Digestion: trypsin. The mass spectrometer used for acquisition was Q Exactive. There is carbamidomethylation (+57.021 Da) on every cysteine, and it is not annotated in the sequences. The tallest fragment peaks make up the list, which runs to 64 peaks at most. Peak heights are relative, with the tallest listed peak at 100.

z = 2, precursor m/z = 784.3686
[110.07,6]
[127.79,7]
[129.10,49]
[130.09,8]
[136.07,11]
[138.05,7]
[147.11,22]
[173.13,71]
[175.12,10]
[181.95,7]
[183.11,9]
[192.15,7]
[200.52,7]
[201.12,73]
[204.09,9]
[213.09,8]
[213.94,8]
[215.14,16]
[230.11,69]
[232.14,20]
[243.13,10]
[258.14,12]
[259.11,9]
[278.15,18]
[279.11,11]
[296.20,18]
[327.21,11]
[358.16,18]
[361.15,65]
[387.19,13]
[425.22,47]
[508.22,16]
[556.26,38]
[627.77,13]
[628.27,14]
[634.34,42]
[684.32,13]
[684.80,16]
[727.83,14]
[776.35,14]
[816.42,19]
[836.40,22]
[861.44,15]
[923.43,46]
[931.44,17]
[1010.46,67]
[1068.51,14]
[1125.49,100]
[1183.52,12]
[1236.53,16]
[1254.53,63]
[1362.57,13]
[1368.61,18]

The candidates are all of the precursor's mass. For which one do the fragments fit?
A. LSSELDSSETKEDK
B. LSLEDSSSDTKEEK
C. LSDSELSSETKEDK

B, namely LSLEDSSSDTKEEK. Match counts for b and y ions: 6 for A, 11 for B and 6 for C.

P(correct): 99%
Peak identities: 147.11 -> y1, 634.34 -> y5, 836.40 -> y7, 923.43 -> y8, 1010.46 -> y9, 1125.49 -> y10, 1254.53 -> y11, 627.77 -> y11^2, 684.32 -> y12^2, 727.83 -> y13^2, 201.12 -> b2, 129.10 -> y1-H2O, 130.09 -> y1-NH3, 258.14 -> y2-H2O, 387.19 -> y3-H2O, 1236.53 -> y11-H2O, 183.11 -> b2-H2O, 296.20 -> b3-H2O, 173.13 -> a2, 215.14 -> int(LE-CO), 243.13 -> int(LE), 358.16 -> int(LED), 628.27 -> y11^2 iso1